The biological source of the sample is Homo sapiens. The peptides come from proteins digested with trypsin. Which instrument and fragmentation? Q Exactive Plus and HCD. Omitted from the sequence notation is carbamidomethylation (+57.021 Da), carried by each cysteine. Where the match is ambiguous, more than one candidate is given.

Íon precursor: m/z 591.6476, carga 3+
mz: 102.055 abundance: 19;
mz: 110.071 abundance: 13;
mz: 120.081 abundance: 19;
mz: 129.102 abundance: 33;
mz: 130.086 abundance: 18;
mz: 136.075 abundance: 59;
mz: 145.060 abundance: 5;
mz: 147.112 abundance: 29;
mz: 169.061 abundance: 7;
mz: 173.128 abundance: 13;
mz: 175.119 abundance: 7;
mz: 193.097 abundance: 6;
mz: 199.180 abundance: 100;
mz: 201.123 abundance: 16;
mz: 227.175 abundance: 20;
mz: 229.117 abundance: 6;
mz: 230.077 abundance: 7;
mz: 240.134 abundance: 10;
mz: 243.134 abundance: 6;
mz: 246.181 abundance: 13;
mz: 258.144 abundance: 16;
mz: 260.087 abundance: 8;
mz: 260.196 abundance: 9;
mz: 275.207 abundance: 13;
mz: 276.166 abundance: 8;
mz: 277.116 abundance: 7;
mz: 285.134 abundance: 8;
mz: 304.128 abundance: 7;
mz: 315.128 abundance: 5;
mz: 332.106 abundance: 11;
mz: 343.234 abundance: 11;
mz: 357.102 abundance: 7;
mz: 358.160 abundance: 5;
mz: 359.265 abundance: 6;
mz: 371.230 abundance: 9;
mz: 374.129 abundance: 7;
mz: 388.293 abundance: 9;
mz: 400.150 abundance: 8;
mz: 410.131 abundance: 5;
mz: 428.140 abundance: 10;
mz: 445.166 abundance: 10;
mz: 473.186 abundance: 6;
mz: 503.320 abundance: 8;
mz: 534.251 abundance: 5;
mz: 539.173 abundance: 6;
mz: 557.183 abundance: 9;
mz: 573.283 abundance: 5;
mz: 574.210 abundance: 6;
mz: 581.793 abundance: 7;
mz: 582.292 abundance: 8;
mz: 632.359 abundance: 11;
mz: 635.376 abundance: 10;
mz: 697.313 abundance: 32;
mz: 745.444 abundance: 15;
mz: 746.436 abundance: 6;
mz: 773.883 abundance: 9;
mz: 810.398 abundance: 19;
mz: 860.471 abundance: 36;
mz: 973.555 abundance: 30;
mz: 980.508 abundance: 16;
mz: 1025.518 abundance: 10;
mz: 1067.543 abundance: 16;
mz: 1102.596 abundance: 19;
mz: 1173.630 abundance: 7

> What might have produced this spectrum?
* LISGDNAEIDLEDLKK | very high, 99%

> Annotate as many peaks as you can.
102.055 E immonium | 129.102 y1-H2O | 130.086 y1-NH3 | 147.112 y1 | 199.180 a2 | 227.175 b2 | 240.134 int ISG-H2O | 258.144 int ISG | 260.087 int SGD | 275.207 y2 | 315.128 int NAE | 343.234 a4 | 358.160 int EID | 371.230 b4 | 374.129 int SGDN | 388.293 y3 | 473.186 int DLED | 503.320 y4 | 582.292 b6-H2O | 632.359 y5 | 745.444 y6 | 773.883 y14++ | 860.471 y7 | 973.555 y8 | 1102.596 y9 | 1173.630 y10

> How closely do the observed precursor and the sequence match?
Calculated m/z: 591.6474; error: +0.3 ppm.

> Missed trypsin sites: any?
1; cleavage was missed after K15.

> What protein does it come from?
Ubiquitin-protein ligase E3B (UBE3B, Q7Z3V4), residues 923 to 938.